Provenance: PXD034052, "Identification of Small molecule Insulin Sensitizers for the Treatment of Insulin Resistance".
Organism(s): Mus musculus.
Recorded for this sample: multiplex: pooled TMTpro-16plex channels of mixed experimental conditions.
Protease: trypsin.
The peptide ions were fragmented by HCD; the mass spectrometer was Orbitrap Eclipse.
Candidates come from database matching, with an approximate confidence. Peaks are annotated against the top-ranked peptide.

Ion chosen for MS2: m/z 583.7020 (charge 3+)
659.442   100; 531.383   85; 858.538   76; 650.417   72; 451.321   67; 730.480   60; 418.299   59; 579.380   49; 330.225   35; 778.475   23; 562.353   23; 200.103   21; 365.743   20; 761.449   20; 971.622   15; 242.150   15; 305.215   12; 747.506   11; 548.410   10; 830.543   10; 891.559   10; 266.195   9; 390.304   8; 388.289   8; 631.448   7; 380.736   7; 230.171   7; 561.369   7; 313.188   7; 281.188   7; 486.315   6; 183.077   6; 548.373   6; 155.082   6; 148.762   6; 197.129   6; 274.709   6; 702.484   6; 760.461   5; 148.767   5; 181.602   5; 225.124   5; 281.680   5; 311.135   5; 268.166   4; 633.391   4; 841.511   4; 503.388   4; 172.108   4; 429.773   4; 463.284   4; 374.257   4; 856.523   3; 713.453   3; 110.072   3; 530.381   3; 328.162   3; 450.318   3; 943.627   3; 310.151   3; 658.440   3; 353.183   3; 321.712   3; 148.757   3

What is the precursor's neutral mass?
Neutral mass = 3 × (m/z − 1.00728) = 1748.084 Da.

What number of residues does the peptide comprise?
Peptide length = 10 residues.

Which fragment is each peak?
451.321 (y1+); 579.380 (y2+); 650.417 (y3+); 778.475 (y4+); 891.559 (y5+); 418.299 (b1+); 531.383 (b2+); 659.442 (b3+); 730.480 (b4+); 858.538 (b5+); 971.622 (b6+); 561.369 (y2-H2O+); 562.353 (y2-NH3+); 281.680 (y2-NH3++); 633.391 (y3-NH3+); 760.461 (y4-H2O+); 761.449 (y4-NH3+); 713.453 (b4-NH3+); 841.511 (b5-NH3+); 390.304 (a1+); 503.388 (a2+); 631.448 (a3+); 702.484 (a4+); 830.543 (a5+); 943.627 (a6+); 172.108 (internal-QA-CO); 200.103 (internal-QA); 242.150 (internal-LQ); 313.188 (internal-LQA); 328.162 (internal-QAQ); 305.215 (tag ion)

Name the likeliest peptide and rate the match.
1. [+304.2071]-LLQAQLQAQK[+304.2071], probability 0.99

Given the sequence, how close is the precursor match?
The error is +2.1 ppm relative to the theoretical m/z of 583.7008.

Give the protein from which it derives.
Pre-B-cell leukemia transcription factor-interacting protein 1 (Pbxip1, Q3TVI8), residues 284 to 293.

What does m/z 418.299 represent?
The ion at m/z 418.299 is b1+, corresponding to the first residue (L), charge 1+.